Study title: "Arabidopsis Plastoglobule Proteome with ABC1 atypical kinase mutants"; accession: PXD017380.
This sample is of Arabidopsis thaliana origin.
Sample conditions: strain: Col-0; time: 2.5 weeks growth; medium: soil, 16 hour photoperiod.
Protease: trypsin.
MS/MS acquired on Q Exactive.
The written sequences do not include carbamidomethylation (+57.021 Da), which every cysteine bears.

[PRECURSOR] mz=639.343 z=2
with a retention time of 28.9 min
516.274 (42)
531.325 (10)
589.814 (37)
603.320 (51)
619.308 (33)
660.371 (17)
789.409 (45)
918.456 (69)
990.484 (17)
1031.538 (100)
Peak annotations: 1031.538: y8, 918.456: y7, 789.409: y6, 516.274: y8++, 589.814: y9++, 990.484: b8, 660.371: y5, 531.325: y4
Possible sequences:
  VFLEEEKDLR - confident
PTMs: none
Elemental formula: C57H92N14O19
Intensity explained: 80%
Bond coverage: 7 of 9
Residues the ladder does not order: K7-D8, L9-R10